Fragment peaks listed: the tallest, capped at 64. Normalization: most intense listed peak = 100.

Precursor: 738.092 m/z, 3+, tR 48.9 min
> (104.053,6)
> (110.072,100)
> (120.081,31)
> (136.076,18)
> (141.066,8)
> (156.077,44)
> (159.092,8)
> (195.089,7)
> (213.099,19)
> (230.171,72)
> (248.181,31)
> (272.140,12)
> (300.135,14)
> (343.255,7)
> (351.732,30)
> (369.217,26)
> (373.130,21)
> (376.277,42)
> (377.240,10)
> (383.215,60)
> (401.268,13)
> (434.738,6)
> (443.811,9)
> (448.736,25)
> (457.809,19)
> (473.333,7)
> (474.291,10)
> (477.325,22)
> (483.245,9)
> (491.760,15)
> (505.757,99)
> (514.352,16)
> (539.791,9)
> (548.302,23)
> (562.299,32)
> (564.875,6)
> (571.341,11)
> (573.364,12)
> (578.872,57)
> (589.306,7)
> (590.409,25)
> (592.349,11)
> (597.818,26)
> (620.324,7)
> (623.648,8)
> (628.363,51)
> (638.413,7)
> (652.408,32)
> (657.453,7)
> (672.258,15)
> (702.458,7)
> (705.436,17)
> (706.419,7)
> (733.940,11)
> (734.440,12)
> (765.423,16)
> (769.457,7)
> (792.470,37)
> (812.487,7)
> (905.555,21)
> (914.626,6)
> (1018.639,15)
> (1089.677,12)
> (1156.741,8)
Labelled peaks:
376.277 y1 +K(+229.16)
477.325 y2 +T
590.409 y3 +L
705.436 y4 +D
792.470 y5 +S
905.555 y6 +L
1018.639 y7 +L
1089.677 y8 +A
571.341 b4
628.363 b5 +G
765.423 b6 +H
383.215 b6^2
448.736 b7^2 +M
505.757 b8^2 +N
562.299 b9^2 +I
597.818 b10^2 +A
589.306 b10-NH3^2
195.089 int GH
104.053 immonium M
110.072 immonium H
230.171 cleaved tag
Best match: (+229.16)-NGGLGHMNIALLSDLTK(+229.16)
ID confidence: near certain, 99%
Alternatives: none
Mods: a TMT 6/10/11-plex tag on the N-terminus and a TMT 6/10/11-plex tag on K17
Molecular formula: C91[13C]8H168N24[15N]2O28S
Monoisotopic mass: 2211.2451 Da
Share of listed intensity explained: 52%
Backbone bonds with an ion: 13 of 16
Protein match: Thioredoxin-dependent peroxide reductase, mitochondrial (PRDX3, P30048)
Position in protein: 150-166
Taxon: Homo sapiens
Residues whose order the peaks leave open: N1-L4

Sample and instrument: The biological source of the sample is Homo sapiens. Peptides were produced with trypsin as the protease. These are HCD spectra acquired on Q Exactive.